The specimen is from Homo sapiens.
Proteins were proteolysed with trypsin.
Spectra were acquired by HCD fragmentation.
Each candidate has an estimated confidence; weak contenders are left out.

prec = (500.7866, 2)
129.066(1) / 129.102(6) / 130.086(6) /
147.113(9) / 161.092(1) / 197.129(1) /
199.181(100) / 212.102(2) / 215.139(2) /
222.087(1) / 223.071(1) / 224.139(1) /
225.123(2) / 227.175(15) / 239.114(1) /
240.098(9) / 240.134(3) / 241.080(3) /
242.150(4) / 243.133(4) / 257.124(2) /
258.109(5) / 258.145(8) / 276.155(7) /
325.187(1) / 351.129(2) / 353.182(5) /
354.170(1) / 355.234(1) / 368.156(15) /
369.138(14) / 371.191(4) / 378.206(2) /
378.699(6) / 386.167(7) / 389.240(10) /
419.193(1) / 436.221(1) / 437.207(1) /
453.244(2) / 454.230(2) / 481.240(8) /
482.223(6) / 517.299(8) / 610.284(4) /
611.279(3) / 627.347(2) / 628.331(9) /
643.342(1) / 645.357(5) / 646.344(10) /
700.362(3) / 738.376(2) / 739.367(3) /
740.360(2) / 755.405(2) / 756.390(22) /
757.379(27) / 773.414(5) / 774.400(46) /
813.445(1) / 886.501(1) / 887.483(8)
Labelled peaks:
  147.113 y1 +K
  276.155 y2 +E
  389.240 y3 +L
  517.299 y4 +Q
  646.344 y5 +Q[Deamidated]
  774.400 y6 +Q
  887.483 y7 +I
  227.175 b2 +LI
  355.234 b3 +Q
  129.102 y1-H2O
  130.086 y1-NH3
  258.145 y2-H2O
  628.331 y5-H2O
  756.390 y6-H2O
  757.379 y6-NH3
  378.699 y6-H2O++
  199.181 a2
  215.139 internal-LE-CO
  225.123 internal-LE-H2O
  242.150 internal-IQ
  243.133 internal-LE
  258.109 internal-QQ[Deamidated]
  371.191 internal-IQQ[Deamidated]
  386.167 internal-QQ[Deamidated]Q
First choice: LIQQ[Deamidated]QLEK (confidence 0.55); alternatively LIQ[Deamidated]QQLEK (confidence 0.40)
Localization is not certain.
From protein: Signal recognition particle receptor subunit beta (SRPRB, Q9Y5M8)
Location: 192-199
Species: Homo sapiens
Precursor neutral mass: 999.559 Da